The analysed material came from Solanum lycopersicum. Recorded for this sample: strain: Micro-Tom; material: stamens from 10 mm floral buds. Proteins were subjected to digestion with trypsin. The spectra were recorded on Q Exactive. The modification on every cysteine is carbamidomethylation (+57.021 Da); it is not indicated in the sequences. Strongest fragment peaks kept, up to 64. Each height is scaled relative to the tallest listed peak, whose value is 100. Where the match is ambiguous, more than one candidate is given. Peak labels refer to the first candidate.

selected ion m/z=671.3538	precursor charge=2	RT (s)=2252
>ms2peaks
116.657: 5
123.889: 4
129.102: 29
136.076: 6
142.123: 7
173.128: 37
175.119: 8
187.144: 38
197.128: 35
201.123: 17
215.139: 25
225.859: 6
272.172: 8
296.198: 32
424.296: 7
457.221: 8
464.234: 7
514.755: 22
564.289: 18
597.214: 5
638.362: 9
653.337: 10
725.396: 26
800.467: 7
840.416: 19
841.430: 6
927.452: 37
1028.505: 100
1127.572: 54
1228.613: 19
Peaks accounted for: int(TV-CO) at 173.128, y_1 at 175.119, a_2 at 187.144, b_2-H2O at 197.128, int(TV) at 201.123, b_2 at 215.139, b_3-H2O at 296.198, y_8 2+ at 464.234, y_9 2+ at 514.755, y_10 2+ at 564.289, y_5 at 638.362, y_6 at 725.396, y_7 at 840.416, y_8 at 927.452, y_9 at 1028.505, y_10 at 1127.572, y_11 at 1228.613
Peptide call: ITVTSDSTFSKR (prob. 0.99)
Chemical formula: C57H96N16O21
Precursor error: -0.4 ppm
Matched intensity: 82%
Bonds covered: 8 of 11
Species: Solanum lycopersicum
Neutral mass: 1340.693 Da
Residues whose order the peaks leave open: T8-K11